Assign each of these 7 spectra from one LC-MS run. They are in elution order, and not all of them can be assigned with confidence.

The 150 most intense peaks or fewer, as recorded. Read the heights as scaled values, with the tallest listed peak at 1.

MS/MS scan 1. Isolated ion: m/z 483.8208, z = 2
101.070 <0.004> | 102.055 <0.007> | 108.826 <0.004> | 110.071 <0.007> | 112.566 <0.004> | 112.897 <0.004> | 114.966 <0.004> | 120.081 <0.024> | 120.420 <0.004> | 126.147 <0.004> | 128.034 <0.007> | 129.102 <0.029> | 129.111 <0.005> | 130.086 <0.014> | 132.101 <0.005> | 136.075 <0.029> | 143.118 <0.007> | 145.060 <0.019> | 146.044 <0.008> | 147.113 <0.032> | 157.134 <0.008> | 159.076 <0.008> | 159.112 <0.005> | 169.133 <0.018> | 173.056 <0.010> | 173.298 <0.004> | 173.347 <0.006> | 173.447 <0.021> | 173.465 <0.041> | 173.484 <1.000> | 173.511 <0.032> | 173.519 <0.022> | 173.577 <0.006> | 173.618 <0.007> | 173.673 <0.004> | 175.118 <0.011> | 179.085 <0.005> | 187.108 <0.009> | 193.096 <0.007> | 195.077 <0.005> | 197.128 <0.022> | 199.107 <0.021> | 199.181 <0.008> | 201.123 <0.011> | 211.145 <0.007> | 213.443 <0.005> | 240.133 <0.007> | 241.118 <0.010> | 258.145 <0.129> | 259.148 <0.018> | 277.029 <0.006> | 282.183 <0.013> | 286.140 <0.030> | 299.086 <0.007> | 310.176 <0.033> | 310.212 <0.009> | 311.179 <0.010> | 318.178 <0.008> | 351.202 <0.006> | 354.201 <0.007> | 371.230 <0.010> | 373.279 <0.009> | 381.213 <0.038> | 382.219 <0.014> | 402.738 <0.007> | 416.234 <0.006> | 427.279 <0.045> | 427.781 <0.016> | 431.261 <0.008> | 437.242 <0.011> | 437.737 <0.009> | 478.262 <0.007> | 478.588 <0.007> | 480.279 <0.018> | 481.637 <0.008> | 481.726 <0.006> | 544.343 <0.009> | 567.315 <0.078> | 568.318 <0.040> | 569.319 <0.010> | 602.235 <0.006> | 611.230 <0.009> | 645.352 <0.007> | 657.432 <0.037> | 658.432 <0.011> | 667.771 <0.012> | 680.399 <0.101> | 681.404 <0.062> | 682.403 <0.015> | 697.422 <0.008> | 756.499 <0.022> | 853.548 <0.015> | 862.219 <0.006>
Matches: {"IPVLLLGNK": 0.90}
Precursor error: -0.3 ppm; Share of listed intensity explained: 11%; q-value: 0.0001
Peak labels: y1-18 at 129.102, y1-17 at 130.086, y1 at 147.113, b2 at 211.145, b3 at 310.212, y3 at 318.178, y8(2+) at 427.279, y8(2+) iso1 at 427.781, y4 at 431.261, y5 at 544.343, y6 at 657.432, y6 iso1 at 658.432, y7 at 756.499, y8 at 853.548

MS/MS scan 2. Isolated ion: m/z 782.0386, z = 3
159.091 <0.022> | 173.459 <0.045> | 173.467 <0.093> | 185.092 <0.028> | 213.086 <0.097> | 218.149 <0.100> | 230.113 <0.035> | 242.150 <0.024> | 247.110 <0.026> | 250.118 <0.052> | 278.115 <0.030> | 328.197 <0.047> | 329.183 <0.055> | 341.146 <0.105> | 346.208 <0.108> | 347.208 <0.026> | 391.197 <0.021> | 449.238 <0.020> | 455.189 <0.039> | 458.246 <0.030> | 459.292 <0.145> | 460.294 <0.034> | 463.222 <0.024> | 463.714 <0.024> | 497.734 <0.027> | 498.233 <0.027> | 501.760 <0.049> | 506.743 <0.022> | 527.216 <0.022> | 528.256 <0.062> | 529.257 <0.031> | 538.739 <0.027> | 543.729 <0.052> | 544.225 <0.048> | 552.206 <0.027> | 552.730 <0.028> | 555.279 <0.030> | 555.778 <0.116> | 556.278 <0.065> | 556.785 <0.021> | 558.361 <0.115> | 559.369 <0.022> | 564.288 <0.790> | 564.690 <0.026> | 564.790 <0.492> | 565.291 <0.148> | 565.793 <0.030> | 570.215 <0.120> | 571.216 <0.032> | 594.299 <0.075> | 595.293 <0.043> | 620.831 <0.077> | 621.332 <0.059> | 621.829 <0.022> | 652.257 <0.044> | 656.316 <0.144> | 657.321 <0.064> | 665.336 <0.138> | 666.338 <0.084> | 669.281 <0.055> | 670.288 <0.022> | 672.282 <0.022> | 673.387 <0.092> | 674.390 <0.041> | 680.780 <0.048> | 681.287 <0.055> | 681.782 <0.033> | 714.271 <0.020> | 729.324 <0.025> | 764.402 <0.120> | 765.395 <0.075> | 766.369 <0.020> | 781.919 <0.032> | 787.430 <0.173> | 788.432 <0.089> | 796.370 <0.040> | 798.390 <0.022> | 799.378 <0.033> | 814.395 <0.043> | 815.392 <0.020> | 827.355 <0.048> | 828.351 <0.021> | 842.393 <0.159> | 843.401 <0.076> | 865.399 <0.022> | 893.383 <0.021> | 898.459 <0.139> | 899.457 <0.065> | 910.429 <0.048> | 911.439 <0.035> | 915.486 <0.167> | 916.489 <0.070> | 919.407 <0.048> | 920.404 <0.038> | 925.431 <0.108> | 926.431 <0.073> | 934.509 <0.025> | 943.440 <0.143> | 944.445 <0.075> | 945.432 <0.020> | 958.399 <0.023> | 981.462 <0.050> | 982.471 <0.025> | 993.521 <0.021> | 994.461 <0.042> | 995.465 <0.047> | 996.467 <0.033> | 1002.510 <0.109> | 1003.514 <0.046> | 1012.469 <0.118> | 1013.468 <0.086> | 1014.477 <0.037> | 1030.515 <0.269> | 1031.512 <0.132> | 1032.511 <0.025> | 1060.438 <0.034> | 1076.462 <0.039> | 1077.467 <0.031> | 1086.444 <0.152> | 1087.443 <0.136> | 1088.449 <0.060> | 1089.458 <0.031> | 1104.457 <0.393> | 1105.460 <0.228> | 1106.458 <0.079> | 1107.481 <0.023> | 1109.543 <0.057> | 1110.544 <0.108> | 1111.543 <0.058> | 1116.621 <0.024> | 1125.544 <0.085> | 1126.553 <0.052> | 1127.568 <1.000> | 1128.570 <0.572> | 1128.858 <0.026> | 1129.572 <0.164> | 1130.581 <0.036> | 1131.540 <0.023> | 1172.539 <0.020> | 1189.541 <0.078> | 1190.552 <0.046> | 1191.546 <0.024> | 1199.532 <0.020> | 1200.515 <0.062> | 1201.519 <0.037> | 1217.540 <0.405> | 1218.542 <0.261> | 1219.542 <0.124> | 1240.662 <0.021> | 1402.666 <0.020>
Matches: {"NYLHQWTC[Carboxymethyl]LPDQNDVIQAK": 0.99}
Precursor error: -0.6 ppm; Share of listed intensity explained: 79%; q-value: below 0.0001
Peak labels: immonium W at 159.091, internal-PD-28 at 185.092, internal-PD at 213.086, y2 at 218.149, internal-IQ at 242.150, a2 at 250.118, b2 at 278.115, y3-18 at 328.197, y3-17 at 329.183, internal-PDQ at 341.146, y3 at 346.208, y3 iso1 at 347.208, b3 at 391.197, y8-18(2+) at 449.238, internal-PDQN at 455.189, y8(2+) at 458.246, y4 at 459.292, y4 iso1 at 460.294, b7-18(2+) at 463.222, b7-17(2+) at 463.714, b4 at 528.256, b4 iso1 at 529.257, b8-18(2+) at 543.729, b8-18(2+) iso1 at 544.225, b8(2+) at 552.730, y10-18(2+) at 555.279, y10-17(2+) at 555.778, y10-17(2+) iso1 at 556.278, y10-17(2+) iso2 at 556.785, y5 at 558.361, y5 iso1 at 559.369, y10(2+) at 564.288, y10(2+) iso1 at 564.790, internal-LHQW at 565.291, internal-PDQND at 570.215, internal-PDQND iso1 at 571.216, y11(2+) at 620.831, y11(2+) iso1 at 621.332, y11(2+) iso2 at 621.829, b5 at 656.316, b5 iso1 at 657.321, internal-PDQNDV at 669.281, internal-PDQNDV iso1 at 670.288, y6 at 673.387, y6 iso1 at 674.390, y7 at 787.430, y7 iso1 at 788.432, a6 at 814.395, a6 iso1 at 815.392, b13-18(2+) at 827.355, b6 at 842.393, b6 iso1 at 843.401, y8-17 at 898.459, y8-17 iso1 at 899.457, y8 at 915.486, y8 iso1 at 916.489, b7-18 at 925.431, b7-18 iso1 at 926.431, b7 at 943.440, b7 iso1 at 944.445, y9 at 1030.515, y9 iso1 at 1031.512, y9 iso2 at 1032.511, a8 at 1076.462, a8 iso1 at 1077.467, b8-18 at 1086.444, b8-18 iso1 at 1087.443, b8-18 iso2 at 1088.449, b8-18 iso3 at 1089.458, b8 at 1104.457, b8 iso1 at 1105.460, b8 iso2 at 1106.458, y10-17 at 1110.544, y10-17 iso1 at 1111.543, y10 at 1127.568, y10 iso1 at 1128.570, y10 iso2 at 1129.572, y10 iso3 at 1130.581, a9 at 1189.541, a9 iso1 at 1190.552, a9 iso2 at 1191.546, b9-18 at 1199.532, b9-17 at 1200.515, b9-17 iso1 at 1201.519, b9 at 1217.540, b9 iso1 at 1218.542, b9 iso2 at 1219.542, y11 at 1240.662

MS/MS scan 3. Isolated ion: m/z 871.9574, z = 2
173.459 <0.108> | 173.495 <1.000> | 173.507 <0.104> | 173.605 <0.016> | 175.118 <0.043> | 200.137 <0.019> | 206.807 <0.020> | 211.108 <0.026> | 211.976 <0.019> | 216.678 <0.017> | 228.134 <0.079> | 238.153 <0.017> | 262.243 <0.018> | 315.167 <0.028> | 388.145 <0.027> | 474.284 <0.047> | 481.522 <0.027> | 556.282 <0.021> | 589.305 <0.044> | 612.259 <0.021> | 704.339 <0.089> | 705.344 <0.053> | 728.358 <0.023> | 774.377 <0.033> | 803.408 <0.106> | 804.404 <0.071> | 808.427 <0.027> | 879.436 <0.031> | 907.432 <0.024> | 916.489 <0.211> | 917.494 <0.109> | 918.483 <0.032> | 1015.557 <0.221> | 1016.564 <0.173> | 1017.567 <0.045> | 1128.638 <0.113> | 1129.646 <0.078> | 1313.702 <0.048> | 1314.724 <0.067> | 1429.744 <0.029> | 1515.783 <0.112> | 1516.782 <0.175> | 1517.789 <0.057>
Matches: {"VQSDGQIVLVDDWIR": 0.99}
Precursor error: +0.2 ppm; Share of listed intensity explained: 55%; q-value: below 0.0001
Peak labels: y1 at 175.118, a2 at 200.137, b2-17 at 211.108, b2 at 228.134, b3 at 315.167, internal-QSDG at 388.145, y3 at 474.284, y4 at 589.305, y5 at 704.339, y5 iso1 at 705.344, b7 at 728.358, y6 at 803.408, y6 iso1 at 804.404, y7 at 916.489, y7 iso1 at 917.494, y8 at 1015.557, y8 iso1 at 1016.564, y8 iso2 at 1017.567, y9 at 1128.638, y9 iso1 at 1129.646, y11 at 1313.702, y13 at 1515.783, y13 iso1 at 1516.782, y13 iso2 at 1517.789

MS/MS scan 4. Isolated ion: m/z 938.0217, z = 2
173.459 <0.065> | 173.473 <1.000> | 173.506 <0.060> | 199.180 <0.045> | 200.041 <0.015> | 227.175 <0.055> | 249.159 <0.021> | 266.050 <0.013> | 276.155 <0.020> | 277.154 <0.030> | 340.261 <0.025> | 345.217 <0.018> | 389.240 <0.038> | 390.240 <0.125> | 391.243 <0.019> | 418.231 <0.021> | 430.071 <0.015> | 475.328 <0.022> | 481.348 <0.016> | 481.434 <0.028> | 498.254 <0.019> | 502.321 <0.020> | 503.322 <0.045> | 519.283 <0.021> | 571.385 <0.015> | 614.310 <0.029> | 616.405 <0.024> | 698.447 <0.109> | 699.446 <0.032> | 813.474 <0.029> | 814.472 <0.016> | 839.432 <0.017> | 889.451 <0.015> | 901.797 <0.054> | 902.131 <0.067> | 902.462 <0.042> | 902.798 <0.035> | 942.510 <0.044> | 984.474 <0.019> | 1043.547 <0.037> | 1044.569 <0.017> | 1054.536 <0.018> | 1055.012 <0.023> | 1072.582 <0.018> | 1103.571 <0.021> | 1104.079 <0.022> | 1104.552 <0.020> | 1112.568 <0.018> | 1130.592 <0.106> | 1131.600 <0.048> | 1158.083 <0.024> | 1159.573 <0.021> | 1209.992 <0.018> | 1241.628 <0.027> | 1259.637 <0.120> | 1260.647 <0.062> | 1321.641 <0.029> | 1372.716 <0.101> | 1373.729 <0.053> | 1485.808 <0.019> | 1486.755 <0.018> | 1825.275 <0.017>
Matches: {"LLYLLESTEDPVIIEK": 0.99}
Precursor error: +0.0 ppm; Share of listed intensity explained: 41%; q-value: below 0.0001
Peak labels: a2 at 199.180, b2 at 227.175, y2 at 276.155, y3 at 389.240, b3 at 390.240, b3 iso1 at 391.243, a4 at 475.328, y4 at 502.321, b4 at 503.322, internal-YLLE at 519.283, b5 at 616.405, y6 at 698.447, y6 iso1 at 699.446, y7 at 813.474, y7 iso1 at 814.472, y8 at 942.510, y9 at 1043.547, b9-18 at 1044.569, y10-18 at 1112.568, y10 at 1130.592, y10 iso1 at 1131.600, b10-18 at 1159.573, y11-18 at 1241.628, y11 at 1259.637, y11 iso1 at 1260.647, y12 at 1372.716, y12 iso1 at 1373.729, y13 at 1485.808

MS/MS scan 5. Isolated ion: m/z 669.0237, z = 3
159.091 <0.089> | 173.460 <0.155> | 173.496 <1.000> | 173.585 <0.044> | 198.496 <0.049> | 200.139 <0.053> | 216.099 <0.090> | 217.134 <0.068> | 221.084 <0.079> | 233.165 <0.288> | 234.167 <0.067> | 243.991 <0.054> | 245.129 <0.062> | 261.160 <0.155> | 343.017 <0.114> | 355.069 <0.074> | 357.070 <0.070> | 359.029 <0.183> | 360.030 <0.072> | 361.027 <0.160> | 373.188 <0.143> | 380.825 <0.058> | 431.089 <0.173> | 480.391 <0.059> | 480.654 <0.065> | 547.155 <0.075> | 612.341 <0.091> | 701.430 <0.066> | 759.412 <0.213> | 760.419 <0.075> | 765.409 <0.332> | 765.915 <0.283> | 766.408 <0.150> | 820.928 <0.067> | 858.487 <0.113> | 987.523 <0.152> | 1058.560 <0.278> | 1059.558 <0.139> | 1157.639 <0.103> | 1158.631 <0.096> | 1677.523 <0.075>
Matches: {"FLSQPFQVAEVFTGHLGK": 0.90}
Precursor error: +1.2 ppm; Share of listed intensity explained: 44%; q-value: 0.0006
Peak labels: a2 at 233.165, a2 iso1 at 234.167, b2 at 261.160, internal-QPF at 373.188, y6 at 612.341, y7 at 759.412, y7 iso1 at 760.419, y14(2+) at 765.409, y14(2+) iso1 at 765.915, y15-17(2+) at 820.928, y8 at 858.487, y9 at 987.523, y10 at 1058.560, y10 iso1 at 1059.558, y11 at 1157.639

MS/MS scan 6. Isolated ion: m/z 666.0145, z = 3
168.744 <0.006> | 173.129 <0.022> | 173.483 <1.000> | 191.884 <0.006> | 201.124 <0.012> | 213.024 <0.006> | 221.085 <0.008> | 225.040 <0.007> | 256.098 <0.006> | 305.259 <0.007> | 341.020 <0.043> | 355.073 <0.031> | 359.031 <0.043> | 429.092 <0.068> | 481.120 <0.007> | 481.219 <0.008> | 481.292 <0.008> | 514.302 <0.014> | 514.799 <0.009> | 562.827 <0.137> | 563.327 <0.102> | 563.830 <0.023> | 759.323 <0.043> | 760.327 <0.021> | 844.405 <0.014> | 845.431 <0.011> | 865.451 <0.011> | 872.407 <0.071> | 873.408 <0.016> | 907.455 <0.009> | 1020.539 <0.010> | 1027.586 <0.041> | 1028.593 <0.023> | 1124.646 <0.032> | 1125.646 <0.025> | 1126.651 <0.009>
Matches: {"KDDDDLGIPPEIWELLK": 0.60}
Peak labels: y8(2+) at 514.302, y8(2+) iso1 at 514.799, y9(2+) at 562.827, y9(2+) iso1 at 563.327, y9(2+) iso2 at 563.830, b7 at 759.323, b7 iso1 at 760.327, b8 at 872.407, b8 iso1 at 873.408, y8 at 1027.586, y8 iso1 at 1028.593, y9 at 1124.646, y9 iso1 at 1125.646, y9 iso2 at 1126.651

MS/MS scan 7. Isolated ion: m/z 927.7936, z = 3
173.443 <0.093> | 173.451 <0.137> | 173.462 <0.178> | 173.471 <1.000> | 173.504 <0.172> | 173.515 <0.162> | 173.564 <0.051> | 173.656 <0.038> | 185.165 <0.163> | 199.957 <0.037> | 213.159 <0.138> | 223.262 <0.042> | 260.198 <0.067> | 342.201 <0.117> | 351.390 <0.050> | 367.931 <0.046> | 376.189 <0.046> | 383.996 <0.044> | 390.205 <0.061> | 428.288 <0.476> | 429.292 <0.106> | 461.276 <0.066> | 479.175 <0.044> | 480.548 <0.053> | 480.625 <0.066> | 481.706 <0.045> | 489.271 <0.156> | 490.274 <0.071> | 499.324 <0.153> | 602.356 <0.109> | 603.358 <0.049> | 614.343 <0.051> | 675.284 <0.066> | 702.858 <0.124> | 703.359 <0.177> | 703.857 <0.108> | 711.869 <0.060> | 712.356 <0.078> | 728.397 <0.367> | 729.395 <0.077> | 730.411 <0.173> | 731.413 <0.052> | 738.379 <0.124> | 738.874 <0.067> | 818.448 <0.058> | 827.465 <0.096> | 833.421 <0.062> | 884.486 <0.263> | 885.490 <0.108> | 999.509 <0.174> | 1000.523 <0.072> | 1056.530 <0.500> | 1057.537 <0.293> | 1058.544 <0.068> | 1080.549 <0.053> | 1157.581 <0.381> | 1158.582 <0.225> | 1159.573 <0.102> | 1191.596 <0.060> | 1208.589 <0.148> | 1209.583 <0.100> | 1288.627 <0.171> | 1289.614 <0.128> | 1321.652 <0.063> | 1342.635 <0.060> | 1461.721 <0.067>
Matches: {"IVEFLQSFDEITAMTGDGVNDAPALK": 0.99}
Precursor error: +0.4 ppm; Share of listed intensity explained: 59%; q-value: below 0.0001
Peak labels: a2 at 185.165, b2 at 213.159, y2 at 260.198, b3 at 342.201, internal-VEF at 376.189, internal-EFL at 390.205, y4 at 428.288, y4 iso1 at 429.292, a4 at 461.276, internal-SFDE at 479.175, b4 at 489.271, b4 iso1 at 490.274, y5 at 499.324, b5 at 602.356, b5 iso1 at 603.358, y6 at 614.343, y7 at 728.397, y7 iso1 at 729.395, b6 at 730.411, b6 iso1 at 731.413, y8 at 827.465, y9 at 884.486, y9 iso1 at 885.490, y10 at 999.509, y11 at 1056.530, y11 iso1 at 1057.537, y11 iso2 at 1058.544, y12 at 1157.581, y12 iso1 at 1158.582, b10 at 1208.589, b10 iso1 at 1209.583, y13 at 1288.627, b11 at 1321.652, y14-17 at 1342.635

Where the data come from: organism=Sus scrofa. Sample details: material: vocal fold; treatment: decellularized. Digestion of the proteins employed trypsin. Tandem mass spectra were obtained on Orbitrap Fusion.